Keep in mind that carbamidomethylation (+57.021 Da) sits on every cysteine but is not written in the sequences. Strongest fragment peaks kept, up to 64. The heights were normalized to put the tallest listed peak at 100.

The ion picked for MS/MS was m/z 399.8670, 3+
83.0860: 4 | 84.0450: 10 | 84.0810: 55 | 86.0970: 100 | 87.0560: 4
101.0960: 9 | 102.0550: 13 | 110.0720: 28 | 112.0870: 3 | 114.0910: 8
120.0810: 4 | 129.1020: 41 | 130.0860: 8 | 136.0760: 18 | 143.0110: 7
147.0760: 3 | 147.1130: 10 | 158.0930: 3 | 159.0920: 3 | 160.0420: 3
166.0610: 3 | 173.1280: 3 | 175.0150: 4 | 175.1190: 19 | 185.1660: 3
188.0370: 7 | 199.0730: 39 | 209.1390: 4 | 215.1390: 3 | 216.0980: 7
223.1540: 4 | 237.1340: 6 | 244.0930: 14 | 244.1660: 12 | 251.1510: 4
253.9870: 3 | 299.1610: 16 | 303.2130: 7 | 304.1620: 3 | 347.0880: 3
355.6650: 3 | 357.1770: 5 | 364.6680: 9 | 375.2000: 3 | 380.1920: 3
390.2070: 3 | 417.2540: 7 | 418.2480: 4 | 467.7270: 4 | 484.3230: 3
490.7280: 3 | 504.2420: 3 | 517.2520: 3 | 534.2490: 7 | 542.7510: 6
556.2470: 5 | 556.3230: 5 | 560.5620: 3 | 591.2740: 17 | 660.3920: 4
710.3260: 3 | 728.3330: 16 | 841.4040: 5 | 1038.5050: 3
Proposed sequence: INEIHSEAER
Estimated probability: 99%
PTMs: none | Elemental formula: C49H80N16O19 | Monoisotopic mass: 1196.5786 Da | Precursor error: +0.5 ppm | Matched intensity: 40% | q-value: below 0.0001 | Observed mass: 1196.579 Da
Marked peaks: 175.1190 y1, 304.1620 y2, 375.2000 y3, 504.2420 y4, 591.2740 y5, 728.3330 y6, 364.6680 y6(2+), 542.7510 y9(2+), 357.1770 b3, 158.0930 y1-NH3, 710.3260 y6-H2O, 355.6650 y6-H2O(2+), 380.1920 internal-EIH, 84.0450 Imm-E-H2O, 86.0970 Imm-L/I, 87.0560 Imm-N, 102.0550 Imm-E, 110.0720 Imm-H, 112.0870 Imm-R-NH3

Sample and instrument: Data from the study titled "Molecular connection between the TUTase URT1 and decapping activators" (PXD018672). Species: Arabidopsis thaliana. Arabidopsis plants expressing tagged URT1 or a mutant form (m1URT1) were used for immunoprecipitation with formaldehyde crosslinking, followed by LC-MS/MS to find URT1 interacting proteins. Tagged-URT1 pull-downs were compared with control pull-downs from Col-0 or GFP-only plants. Anti-myc or anti-GFP magnetic bead IP from flower extracts, formaldehyde crosslinking in some; trypsin digestion; nanoLC-MS/MS on Q Exactive+ or TripleTOF 5600; spectral count quantification. The protease used was trypsin.